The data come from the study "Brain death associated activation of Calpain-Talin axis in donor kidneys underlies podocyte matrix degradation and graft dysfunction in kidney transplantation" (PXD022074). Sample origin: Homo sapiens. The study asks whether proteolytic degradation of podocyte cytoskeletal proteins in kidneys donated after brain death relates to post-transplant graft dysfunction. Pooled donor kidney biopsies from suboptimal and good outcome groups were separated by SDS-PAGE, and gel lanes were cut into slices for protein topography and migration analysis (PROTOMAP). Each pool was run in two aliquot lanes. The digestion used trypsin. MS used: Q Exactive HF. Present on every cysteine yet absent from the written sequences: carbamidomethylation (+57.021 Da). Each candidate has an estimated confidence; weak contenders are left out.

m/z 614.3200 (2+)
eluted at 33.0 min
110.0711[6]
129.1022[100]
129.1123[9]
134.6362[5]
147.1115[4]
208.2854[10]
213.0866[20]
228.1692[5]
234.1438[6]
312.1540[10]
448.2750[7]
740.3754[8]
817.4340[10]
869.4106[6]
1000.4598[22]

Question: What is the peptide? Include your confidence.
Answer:
1. VKMEYETLSK 99%

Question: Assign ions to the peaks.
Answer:
- y1-H2O, 129.1022
- y8, 1000.4598
- y6, 740.3754
- y4, 448.2750
- y7, 869.4106
- y2, 234.1438
- b2, 228.1692
- y1, 147.1115